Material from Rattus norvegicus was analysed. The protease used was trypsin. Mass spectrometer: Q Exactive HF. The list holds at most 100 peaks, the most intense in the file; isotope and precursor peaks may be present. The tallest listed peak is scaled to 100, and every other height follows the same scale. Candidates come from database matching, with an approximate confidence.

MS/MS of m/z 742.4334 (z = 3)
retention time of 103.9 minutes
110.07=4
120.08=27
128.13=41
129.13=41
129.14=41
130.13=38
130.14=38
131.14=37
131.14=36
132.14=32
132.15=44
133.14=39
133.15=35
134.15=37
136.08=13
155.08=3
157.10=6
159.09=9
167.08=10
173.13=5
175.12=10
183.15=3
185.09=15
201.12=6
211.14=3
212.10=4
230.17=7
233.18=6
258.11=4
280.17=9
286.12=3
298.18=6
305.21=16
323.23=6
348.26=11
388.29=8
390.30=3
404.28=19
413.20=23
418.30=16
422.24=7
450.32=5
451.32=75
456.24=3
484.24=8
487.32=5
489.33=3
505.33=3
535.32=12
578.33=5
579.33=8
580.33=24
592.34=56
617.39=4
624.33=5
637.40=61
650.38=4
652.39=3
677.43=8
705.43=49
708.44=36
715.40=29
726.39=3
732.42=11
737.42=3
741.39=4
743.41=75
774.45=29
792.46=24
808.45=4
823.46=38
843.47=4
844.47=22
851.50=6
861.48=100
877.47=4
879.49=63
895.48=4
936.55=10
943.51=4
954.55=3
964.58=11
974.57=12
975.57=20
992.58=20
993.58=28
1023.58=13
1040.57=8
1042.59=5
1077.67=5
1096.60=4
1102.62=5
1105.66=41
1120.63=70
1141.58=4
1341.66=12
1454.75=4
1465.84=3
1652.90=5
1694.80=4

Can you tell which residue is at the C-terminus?
Lysine, i.e. K.

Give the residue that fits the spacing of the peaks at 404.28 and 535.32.
The spacing of 131.04 matches methionine (M), whose residue mass is 131.04.

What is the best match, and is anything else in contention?
[TMTpro]-VMGLSSLLPSLDAWK[TMTpro]
Estimated confidence: 99%
Not ruled out: -

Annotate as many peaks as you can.
451.32: y1 | 637.40: y2 | 708.44: y3 | 823.46: y4 | 936.55: y5 | 1023.58: y6 | 1120.63: y7 | 404.28: b1 | 535.32: b2 | 592.34: b3 | 705.43: b4 | 792.46: b5 | 879.49: b6 | 992.58: b7 | 1105.66: b8 | 1102.62: y7-18 | 774.45: b5-18 | 861.48: b6-18 | 974.57: b7-18 | 677.43: a4 | 851.50: a6 | 964.58: a7 | 1077.67: a8 | 157.10: internal-PS-28 | 167.08: internal-PS-18 | 173.13: internal-LS-28 | 183.15: internal-LP-28 | 185.09: internal-PS | 201.12: internal-LS | 211.14: internal-LP | 280.17: internal-LPS-18 | 298.18: internal-LPS | 413.20: internal-PSLD | 484.24: internal-PSLDA | 159.09: immonium W | 305.21: whole tag | 128.13: reporter | 129.13: reporter | 129.14: reporter | 130.13: reporter | 130.14: reporter | 131.14: reporter | 131.14: reporter | 132.14: reporter | 132.15: reporter | 133.14: reporter | 133.15: reporter | 134.15: reporter